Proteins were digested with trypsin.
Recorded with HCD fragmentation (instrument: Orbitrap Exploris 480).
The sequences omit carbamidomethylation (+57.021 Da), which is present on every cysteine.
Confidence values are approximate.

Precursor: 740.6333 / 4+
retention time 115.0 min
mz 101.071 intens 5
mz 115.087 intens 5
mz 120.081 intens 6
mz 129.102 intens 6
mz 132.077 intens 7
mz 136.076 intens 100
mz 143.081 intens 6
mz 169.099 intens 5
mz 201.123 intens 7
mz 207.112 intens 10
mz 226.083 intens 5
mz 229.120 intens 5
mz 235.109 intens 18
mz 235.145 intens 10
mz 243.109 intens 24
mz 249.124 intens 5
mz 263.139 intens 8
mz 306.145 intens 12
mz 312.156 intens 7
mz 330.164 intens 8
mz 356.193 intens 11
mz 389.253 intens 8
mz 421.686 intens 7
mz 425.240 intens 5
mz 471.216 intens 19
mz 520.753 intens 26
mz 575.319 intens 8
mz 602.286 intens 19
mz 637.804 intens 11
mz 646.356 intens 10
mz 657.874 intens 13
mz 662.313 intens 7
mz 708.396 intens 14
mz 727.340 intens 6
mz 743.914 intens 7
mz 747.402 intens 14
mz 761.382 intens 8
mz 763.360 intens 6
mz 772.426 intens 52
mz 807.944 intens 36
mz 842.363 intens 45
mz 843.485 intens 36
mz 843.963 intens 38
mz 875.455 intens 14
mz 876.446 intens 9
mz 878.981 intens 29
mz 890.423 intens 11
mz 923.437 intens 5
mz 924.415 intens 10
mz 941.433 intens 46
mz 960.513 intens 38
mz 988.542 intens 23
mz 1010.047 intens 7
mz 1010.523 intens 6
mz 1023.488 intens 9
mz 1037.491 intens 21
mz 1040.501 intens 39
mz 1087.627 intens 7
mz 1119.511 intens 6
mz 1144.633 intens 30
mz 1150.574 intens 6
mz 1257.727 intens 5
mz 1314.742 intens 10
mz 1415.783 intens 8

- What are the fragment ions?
  imm. Y at 136.076, y16++ at 772.426, b9 at 941.433, b8 at 842.363, b10 at 1040.501, y20++ at 960.513, y17++ at 807.944, y11 at 1144.633, y19++ at 878.981, b2 at 243.109, y9 at 988.542, b4 at 471.216, int YA at 235.109, y7 at 747.402, y14++ at 708.396, y8 at 875.455, y13++ at 657.874, int YAA at 306.145, b3 at 356.193, y13 at 1314.742, int VY-CO at 235.145, y6 at 646.356, int YA-CO at 207.112, b9-NH3 at 924.415, y5 at 575.319, y14 at 1415.783, y3 at 389.253, int VY at 263.139, y15++ at 743.914, y21++ at 1010.047, int ID-CO at 201.123, y1-H2O at 129.102, b7 at 727.340, int AA at 143.081, b2-NH3 at 226.083, y12 at 1257.727, int ID at 229.120, int AA-CO at 115.087, imm. Q at 101.071

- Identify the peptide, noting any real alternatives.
  NQIDQGADVVYAAAGATGLGVLQTAADNKK
Conf.: confident

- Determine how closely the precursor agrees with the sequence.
  The deviation from the calculated m/z of 740.6334 is -0.2 ppm.